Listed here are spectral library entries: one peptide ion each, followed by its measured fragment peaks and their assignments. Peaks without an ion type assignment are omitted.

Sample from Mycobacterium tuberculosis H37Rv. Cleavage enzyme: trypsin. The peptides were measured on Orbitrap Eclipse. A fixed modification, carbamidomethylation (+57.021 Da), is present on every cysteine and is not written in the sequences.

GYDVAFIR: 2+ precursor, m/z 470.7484
(120.08, 32) "imm(F)"
(136.08, 442) "imm(Y)"
(143.12, 17) "VA-CO internal"
(158.09, 23) "y1-NH3"
(171.11, 16) "VA internal"
(175.12, 158) "y1"
(187.11, 103) "DV-CO internal"
(191.12, 17) "AF-CO internal"
(193.10, 999) "a2"
(215.10, 33) "DV internal"
(219.11, 28) "AF internal"
(221.09, 158) "b2"
(233.17, 25) "FI-CO internal"
(261.16, 14) "FI internal"
(271.18, 75) "y2-NH3"
(279.10, 59) "YD internal"
(286.14, 97) "DVA internal"
(288.20, 40) "y2"
(318.18, 15) "VAF internal"
(332.20, 13) "AFI internal"
(336.12, 265) "b3"
(418.25, 47) "y3-NH3"
(433.21, 34) "DVAF internal"
(435.27, 172) "y3"
(461.74, 18) "precursor-H2O^2"
(489.28, 28) "y4-NH3"
(506.31, 583) "y4"
(588.35, 13) "y5-NH3"
(605.38, 387) "y5"
(702.39, 26) "y6-H2O"
(703.38, 24) "y6-NH3"
(720.40, 819) "y6"
Match probability: 99%

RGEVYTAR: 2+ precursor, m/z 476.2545
(112.09, 84) "imm(R-NH3)"
(136.07, 92) "imm(Y)"
(158.09, 256) "y1-NH3"
(175.12, 740) "y1"
(467.25, 160) "precursor-H2O^2"
(467.74, 999) "precursor-NH3^2"
(605.30, 172) "b5"
(609.34, 137) "y5"
(706.36, 162) "b6"
(795.40, 298) "y7"
Match probability: 98%